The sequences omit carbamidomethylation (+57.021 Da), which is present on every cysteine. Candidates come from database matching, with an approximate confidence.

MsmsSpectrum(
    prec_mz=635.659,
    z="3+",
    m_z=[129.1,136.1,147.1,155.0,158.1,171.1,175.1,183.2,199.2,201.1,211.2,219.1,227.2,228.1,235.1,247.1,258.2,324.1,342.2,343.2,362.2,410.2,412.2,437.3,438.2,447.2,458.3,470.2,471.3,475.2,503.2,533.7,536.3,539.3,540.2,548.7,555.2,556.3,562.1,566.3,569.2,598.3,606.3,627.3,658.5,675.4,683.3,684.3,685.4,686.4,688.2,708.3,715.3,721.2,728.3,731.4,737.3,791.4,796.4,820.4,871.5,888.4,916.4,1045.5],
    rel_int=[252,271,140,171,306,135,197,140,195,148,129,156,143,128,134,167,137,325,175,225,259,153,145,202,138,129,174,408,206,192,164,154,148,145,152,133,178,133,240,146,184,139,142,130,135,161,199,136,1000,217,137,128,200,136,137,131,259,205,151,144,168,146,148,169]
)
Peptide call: VSHIVFM(ox)GM(ox)GEPLLNTK [99%]
Chemical formula: C84H137N21O25S2; Intensity explained: 33%; Bonds covered: 9 of 16; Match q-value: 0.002; Protein: Probable dual-specificity RNA methyltransferase RlmN (rlmN, Q110I1); Position in protein: 156-172; Taxon: Trichodesmium erythraeum
Marked peaks:
147.1: y1+
219.1: b4++
324.1: b3+
342.2: b6++
343.2: y6++
362.2: y3+
437.3: b4+
475.2: y4+
536.3: b5+
683.3: b6+
685.4: y6+
686.4: y6+ isotope
791.4: y14++
796.4: y7-H2O+
820.4: b15-H2O++
871.5: y8+

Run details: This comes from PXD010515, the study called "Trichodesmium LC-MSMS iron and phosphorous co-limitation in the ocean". The sample analysed here came from Trichodesmium erythraeum IMS101. Recorded for this sample: strain: IMS101. Peptides were generated by digestion with trypsin. Instrument = Orbitrap Fusion. Expect fragment mass errors of up to 0.5 m/z.